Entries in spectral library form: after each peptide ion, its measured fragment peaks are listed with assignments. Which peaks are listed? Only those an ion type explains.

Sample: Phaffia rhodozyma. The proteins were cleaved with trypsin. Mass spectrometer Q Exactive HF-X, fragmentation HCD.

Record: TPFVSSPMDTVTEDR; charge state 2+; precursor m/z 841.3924
productMz:120.081 | h:716 | ann:immonium F
productMz:171.113 | h:313 | ann:a2
productMz:175.119 | h:311 | ann:y1
productMz:199.108 | h:425 | ann:b2
productMz:217.134 | h:209 | ann:int. PF-CO
productMz:219.149 | h:220 | ann:int. FV-CO
productMz:245.129 | h:316 | ann:int. PF
productMz:247.144 | h:108 | ann:int. FV
productMz:328.165 | h:142 | ann:b3-H2O
productMz:344.197 | h:168 | ann:int. PFV
productMz:346.176 | h:1000 | ann:b3
productMz:417.248 | h:235 | ann:a4
productMz:445.245 | h:310 | ann:b4
productMz:720.354 | h:277 | ann:y6
productMz:1063.472 | h:793 | ann:b10
productMz:1150.505 | h:375 | ann:y10
productMz:1237.536 | h:816 | ann:y11
productMz:1336.596 | h:205 | ann:y12
productMz:1483.671 | h:144 | ann:y13
Match confidence: confident